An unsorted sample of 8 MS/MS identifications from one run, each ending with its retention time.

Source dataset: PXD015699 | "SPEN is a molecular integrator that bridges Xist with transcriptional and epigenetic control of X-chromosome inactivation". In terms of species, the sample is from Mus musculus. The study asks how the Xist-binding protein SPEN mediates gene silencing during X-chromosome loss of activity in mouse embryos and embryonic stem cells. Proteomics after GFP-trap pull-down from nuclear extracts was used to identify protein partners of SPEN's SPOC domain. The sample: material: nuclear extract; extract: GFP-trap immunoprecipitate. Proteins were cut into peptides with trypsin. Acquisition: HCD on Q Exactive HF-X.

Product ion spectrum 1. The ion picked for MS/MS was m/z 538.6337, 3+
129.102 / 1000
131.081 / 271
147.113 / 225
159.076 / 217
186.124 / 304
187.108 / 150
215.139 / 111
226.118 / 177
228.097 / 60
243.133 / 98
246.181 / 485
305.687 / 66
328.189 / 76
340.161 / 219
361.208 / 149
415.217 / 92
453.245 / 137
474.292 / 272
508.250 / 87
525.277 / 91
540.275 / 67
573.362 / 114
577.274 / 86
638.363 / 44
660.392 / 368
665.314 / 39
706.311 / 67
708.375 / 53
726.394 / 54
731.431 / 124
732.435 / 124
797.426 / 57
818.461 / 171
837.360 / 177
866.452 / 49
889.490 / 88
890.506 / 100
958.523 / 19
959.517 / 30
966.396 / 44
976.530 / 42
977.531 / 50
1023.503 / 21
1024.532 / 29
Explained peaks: 129.10 (y1-H2O), 246.18 (y2), 660.39 (y6), 186.12 (b2), 474.29 (y4), 131.08 (int(SA-CO)), 147.11 (y1), 340.16 (int(PQN)), 159.08 (int(SA)), 226.12 (int(PQ)), 818.46 (y8), 187.11 (int(SV)), 361.21 (y3), 453.25 (int(PQNL)), 731.43 (y7), 573.36 (y5), 415.22 (int(SVLD)), 525.28 (b5), 889.49 (y9), 508.25 (b5-NH3), 328.19 (int(VLD)), 540.28 (int(PQNLS)), 977.53 (y10 isotope), 638.36 (b6), 976.53 (y10), 958.52 (y10-H2O)
What it could be:
#1 GKPQNLSASASVLDVK (99%)
Recorded at 40.8 min

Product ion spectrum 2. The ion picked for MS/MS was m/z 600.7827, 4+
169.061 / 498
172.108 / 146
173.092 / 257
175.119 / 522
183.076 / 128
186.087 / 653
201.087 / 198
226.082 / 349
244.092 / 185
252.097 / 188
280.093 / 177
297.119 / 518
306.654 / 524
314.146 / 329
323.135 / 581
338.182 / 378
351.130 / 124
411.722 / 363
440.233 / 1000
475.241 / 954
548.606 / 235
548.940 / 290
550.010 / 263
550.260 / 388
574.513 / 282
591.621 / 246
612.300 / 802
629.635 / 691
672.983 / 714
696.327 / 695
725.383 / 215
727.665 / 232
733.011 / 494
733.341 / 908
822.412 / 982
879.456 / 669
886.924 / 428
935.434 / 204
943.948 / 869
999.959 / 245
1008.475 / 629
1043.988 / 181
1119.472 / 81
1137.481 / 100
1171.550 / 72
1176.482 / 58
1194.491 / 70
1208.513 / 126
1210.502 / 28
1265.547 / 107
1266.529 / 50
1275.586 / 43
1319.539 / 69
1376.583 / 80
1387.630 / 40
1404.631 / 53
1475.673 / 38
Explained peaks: 440.23 (y7(2+)), 822.41 (y13(2+)), 475.24 (y3), 943.95 (y15(2+)), 612.30 (y4), 696.33 (y17(3+)), 629.64 (y15(3+)), 879.46 (y7), 186.09 (b2), 1008.48 (y16(2+)), 306.65 (y4(2+)), 175.12 (y1), 297.12 (b3-NH3), 169.06 (b2-NH3), 886.92 (y14(2+)), 338.18 (y2), 411.72 (y6(2+)), 226.08 (int(EN-H2O)), 314.15 (b3), 548.94 (y13(3+) isotope), 173.09 (int(AE-CO)), 591.62 (y14(3+)), 999.96 (y16-NH3(2+)), 548.61 (y13(3+)), 725.38 (y5), 935.43 (y15-NH3(2+)), 201.09 (int(AE)), 244.09 (int(EN)), 1043.99 (y17(2+)), 183.08 (int(AE-H2O))
What it could be:
#1 ANQAENESTRQYEGPLHHYR (99%)
Recorded at 26.8 min

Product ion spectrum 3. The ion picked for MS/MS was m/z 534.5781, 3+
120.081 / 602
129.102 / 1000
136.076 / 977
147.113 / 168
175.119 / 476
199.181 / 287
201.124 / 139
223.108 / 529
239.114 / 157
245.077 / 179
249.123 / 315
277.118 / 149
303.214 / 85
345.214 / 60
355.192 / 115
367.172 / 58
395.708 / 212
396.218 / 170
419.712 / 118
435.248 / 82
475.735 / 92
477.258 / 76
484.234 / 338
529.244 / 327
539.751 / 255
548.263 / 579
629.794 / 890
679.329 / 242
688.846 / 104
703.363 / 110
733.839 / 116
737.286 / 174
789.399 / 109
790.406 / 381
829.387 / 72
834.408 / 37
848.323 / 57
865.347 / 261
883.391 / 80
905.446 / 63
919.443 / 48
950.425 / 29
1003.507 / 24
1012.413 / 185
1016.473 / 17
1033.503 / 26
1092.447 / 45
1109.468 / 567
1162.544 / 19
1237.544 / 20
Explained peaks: 136.08 (Y immonium), 629.79 (y10(2+)), 548.26 (y9(2+)), 175.12 (y1), 484.23 (y8(2+)), 539.75 (y9-NH3(2+)), 679.33 (y11(2+)), 245.08 (b2), 419.71 (y7(2+)), 355.19 (y6(2+)), 950.43 (y8-NH3)
What it could be:
#1 EDVYQEEARSYGR (99%)
Recorded at 34.0 min

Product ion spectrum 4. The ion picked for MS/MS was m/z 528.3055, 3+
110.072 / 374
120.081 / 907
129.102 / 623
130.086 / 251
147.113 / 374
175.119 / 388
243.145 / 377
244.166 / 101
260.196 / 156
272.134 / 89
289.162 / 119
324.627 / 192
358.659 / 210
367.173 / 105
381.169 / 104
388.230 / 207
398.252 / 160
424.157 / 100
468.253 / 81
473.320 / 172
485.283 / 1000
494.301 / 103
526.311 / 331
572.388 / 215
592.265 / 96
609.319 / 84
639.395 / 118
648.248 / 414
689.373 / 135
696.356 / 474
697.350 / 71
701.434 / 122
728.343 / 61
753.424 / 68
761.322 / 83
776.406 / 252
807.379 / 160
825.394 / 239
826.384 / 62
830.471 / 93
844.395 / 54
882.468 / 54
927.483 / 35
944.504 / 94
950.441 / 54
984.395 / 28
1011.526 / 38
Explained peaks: 129.10 (y1-H2O), 147.11 (y1), 526.31 (b4), 130.09 (y1-NH3), 572.39 (y5), 473.32 (y4), 398.25 (b3), 260.20 (y2), 701.43 (y6), 639.40 (b5), 944.50 (y8), 830.47 (y7), 753.42 (b6), 882.47 (b7), 1011.53 (b8), 927.48 (y8-NH3)
What it could be:
#1 RIQQLNEEVGRLK (99%)
Probable co-eluting peptide: SHHDGNLESDSFLK/3 at m/z 529.25, with 494.30 (y4), 648.25 (b6), 696.36 (y6), 825.39 (y7)
Recorded at 32.2 min

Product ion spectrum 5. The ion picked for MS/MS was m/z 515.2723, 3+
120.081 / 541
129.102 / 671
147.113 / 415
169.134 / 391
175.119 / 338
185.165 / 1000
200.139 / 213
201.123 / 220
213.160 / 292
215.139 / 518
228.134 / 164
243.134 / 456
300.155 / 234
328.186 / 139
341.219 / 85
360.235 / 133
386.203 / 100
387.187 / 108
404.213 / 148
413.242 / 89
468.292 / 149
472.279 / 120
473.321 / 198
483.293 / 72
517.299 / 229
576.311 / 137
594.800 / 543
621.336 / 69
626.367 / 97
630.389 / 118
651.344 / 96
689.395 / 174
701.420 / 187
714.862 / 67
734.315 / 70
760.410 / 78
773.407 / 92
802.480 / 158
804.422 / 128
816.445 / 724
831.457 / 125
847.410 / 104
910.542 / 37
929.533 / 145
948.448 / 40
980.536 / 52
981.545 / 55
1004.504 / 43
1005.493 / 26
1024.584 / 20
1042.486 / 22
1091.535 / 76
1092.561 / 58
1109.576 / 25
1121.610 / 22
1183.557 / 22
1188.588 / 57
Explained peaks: 129.10 (y1-H2O), 594.80 (y11(2+)), 215.14 (a2), 243.13 (b2), 147.11 (y1), 472.28 (y4), 386.20 (b7(2+)), 651.34 (y12(2+)), 773.41 (y7), 1091.54 (y10), 1188.59 (y11), 1004.50 (y9)
What it could be:
#1 IEIPSCKDVSPVEK (99%)
Probable co-eluting peptide: VLDAIIQEK/2 at m/z 514.80, with 213.16 (b2), 328.19 (b3), 404.21 (y3), 517.30 (y4), 701.42 (y6), 816.45 (y7), 929.53 (y8)
Recorded at 48.8 min

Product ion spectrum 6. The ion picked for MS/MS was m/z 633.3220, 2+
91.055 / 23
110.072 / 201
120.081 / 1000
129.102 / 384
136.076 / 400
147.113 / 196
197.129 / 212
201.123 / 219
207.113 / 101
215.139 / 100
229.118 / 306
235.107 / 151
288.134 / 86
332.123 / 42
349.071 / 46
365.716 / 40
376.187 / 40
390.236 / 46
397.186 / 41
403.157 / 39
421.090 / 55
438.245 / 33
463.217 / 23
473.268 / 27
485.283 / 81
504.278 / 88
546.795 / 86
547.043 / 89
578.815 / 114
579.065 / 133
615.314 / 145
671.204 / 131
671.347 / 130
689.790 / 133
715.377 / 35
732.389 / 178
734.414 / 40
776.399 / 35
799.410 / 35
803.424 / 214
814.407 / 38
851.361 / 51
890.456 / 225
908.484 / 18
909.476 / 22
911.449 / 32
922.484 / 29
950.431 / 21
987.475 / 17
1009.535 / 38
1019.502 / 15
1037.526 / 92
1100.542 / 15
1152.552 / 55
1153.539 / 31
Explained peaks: 120.08 (F immonium), 129.10 (y1-H2O), 229.12 (b2), 890.46 (y9), 201.12 (a2), 803.42 (y8), 147.11 (y1), 732.39 (y7), 235.11 (int(FS)), 615.31 (b6-H2O), 207.11 (int(FS-CO)), 1037.53 (y10), 504.28 (y5), 1152.55 (y11), 390.24 (y4), 376.19 (b3), 463.22 (b4)
What it could be:
#1 LDFSAVENGSVK (99%)
Recorded at 55.7 min

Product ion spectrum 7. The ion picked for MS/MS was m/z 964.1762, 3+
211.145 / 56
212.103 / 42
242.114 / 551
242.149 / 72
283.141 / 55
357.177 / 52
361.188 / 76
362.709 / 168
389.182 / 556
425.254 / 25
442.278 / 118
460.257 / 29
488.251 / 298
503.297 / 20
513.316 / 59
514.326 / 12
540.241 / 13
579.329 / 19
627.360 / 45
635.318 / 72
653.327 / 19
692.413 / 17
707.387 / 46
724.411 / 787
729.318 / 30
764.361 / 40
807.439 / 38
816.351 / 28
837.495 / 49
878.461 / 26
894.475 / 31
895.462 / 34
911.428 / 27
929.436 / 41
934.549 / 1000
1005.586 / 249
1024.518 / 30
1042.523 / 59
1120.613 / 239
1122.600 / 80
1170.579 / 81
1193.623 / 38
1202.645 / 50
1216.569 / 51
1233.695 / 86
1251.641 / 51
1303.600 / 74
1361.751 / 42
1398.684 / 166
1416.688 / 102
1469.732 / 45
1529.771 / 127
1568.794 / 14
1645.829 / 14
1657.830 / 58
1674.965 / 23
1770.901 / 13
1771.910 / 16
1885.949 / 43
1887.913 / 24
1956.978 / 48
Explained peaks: 934.55 (y9), 724.41 (y7), 389.18 (b3), 242.11 (b2), 488.25 (b4), 1005.59 (y10), 1120.61 (y11), 362.71 (y7(2+)), 1398.68 (b12-H2O), 1529.77 (b13), 442.28 (y4), 1416.69 (b12), 1233.70 (y12), 361.19 (a3), 1303.60 (b11), 242.15 (int(LQ)), 635.32 (b5), 513.32 (y5), 1657.83 (b14), 211.15 (int(PI)), 283.14 (int(PNA)), 357.18 (int(QLD)), 1216.57 (b10), 837.50 (y8), 1956.98 (b17), 707.39 (y7-NH3), 627.36 (y6), 1885.95 (b16), 212.10 (int(PN)), 1361.75 (y13), 764.36 (b6), 1193.62 (y22-NH3(2+)), 460.26 (a4), 425.25 (y4-NH3), 1674.97 (y16), 503.30 (y10(2+)), 1771.91 (b15 isotope), 1770.90 (b15)
What it could be:
#1 [Acetyl]-AQFVFESDLHSLLQLDAPIPNAPVAR (99%)
Recorded at 106.0 min

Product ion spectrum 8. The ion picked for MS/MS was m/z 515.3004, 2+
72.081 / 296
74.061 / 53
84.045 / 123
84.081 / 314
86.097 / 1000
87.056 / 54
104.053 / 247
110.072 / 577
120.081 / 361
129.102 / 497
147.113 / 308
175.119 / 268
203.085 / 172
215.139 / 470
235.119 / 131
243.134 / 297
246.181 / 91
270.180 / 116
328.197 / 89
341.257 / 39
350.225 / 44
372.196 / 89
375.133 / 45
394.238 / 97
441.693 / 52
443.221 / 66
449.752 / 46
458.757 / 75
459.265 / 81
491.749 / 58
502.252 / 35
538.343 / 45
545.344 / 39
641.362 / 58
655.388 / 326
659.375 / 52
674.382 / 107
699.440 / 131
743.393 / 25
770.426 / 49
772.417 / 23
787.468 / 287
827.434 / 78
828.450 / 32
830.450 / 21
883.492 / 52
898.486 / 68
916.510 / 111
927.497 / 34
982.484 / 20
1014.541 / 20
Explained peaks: 86.10 (L/I immonium), 129.10 (y1-H2O), 215.14 (a2), 84.08 (K-NH3 immonium), 147.11 (y1), 243.13 (b2), 787.47 (y6), 84.05 (E-H2O immonium), 916.51 (y7), 674.38 (y5), 394.24 (y6(2+)), 458.76 (y7(2+)), 641.36 (b5), 883.49 (b7), 449.75 (y7-H2O(2+)), 545.34 (y4)
What it could be:
#1 LEIERLEK (99%)
Recorded at 33.5 min